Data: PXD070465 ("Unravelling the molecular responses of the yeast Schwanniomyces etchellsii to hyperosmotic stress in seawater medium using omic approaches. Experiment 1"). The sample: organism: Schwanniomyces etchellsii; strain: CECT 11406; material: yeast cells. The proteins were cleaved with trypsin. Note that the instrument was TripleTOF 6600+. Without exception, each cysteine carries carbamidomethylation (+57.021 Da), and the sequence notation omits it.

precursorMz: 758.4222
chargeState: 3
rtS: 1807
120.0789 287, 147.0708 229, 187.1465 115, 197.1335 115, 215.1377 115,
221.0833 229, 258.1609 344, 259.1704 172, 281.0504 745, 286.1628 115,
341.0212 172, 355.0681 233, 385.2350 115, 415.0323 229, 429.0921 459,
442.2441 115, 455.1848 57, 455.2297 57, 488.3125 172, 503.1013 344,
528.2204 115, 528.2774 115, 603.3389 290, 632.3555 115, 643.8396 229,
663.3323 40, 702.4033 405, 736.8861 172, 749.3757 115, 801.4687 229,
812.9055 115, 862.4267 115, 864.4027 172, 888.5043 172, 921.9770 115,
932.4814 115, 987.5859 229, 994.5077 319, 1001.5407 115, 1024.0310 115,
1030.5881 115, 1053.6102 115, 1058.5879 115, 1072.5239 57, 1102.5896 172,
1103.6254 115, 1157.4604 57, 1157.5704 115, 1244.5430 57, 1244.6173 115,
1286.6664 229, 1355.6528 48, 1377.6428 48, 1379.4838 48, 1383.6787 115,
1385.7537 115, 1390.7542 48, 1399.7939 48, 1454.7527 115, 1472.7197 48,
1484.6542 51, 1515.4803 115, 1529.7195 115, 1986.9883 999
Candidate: LTGM[Oxidation]SLRVPTVDVSVVDLTVR [confident, 99%]
Modified residues: oxidation on M4
Elemental formula: C98H173N27O32S
Monoisotopic mass: 2272.2461 Da
Precursor mass error: -0.6 ppm
Bond coverage: 10 of 20
Order not shown by the fragments: L1-T2, M4-V8, P9-V11, L18-R21
Peak labels:
- a2, 187.1465
- b2, 215.1377
- y4, 488.3125
- b10-NH3(2+), 528.2774
- y5, 603.3389
- b12(2+), 643.8396
- y6, 702.4033
- b14(2+), 736.8861
- y7, 801.4687
- y8, 888.5043
- y9, 987.5859
- y18(2+), 1001.5407
- y10, 1102.5896
- b12, 1286.6664
- b13, 1385.7537
- y13, 1399.7939
- b14-H2O, 1454.7527